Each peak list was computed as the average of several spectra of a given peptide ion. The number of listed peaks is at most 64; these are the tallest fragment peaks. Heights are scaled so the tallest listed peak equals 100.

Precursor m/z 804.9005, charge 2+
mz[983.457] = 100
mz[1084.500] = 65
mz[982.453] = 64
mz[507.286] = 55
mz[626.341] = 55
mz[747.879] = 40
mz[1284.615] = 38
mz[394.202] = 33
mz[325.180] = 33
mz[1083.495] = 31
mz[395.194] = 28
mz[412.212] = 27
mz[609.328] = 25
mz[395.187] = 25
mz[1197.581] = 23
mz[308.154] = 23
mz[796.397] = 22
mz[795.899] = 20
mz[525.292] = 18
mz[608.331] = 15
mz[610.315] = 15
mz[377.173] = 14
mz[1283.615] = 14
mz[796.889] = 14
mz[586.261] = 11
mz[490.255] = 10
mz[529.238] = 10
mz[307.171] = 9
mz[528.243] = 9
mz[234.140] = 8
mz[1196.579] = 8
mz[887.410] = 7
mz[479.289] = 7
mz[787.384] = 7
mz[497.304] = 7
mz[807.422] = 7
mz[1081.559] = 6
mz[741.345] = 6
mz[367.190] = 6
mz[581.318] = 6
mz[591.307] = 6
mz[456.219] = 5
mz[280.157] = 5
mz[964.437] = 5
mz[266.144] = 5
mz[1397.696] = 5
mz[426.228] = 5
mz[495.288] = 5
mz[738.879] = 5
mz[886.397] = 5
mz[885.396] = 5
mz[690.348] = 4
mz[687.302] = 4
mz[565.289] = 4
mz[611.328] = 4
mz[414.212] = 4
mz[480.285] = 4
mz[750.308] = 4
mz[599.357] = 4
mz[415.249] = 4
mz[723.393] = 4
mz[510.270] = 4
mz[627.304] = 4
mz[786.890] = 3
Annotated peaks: 983.457 y9, 1084.500 y10, 982.453 b10, 507.286 b5-H2O, 626.341 b6, 747.879 y14++, 1284.615 y12, 394.202 b4-H2O, 325.180 b3, 395.194 b4-NH3, 412.212 b4, 609.328 b6-NH3, 1197.581 y11, 308.154 b3-NH3, 796.397 prec-NH3++, 795.899 prec-H2O++, 525.292 b5, 608.331 b6-H2O, 796.889 prec-NH3++ isotope, 307.171 b3-H2O, 528.243 y4, 234.140 y2, 497.304 a5, 1081.559 b11, 964.437 b10-H2O, 1397.696 y13, 738.879 y14-H2O++, 886.397 y8, 690.348 y13-H2O++, 415.249 int. LSIT, 723.393 b7, 627.304 y5
ID: NPLSITPGSN[Deamidated]VMYSK, almost certain, 99%
Formula: C70H113N17O24S
Monoisotopic mass: 1607.7865 Da
Intensity explained: 75%
Backbone bonds with an ion: 10 of 14

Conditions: Source species: Zea mays. Fragmentation was done with CID.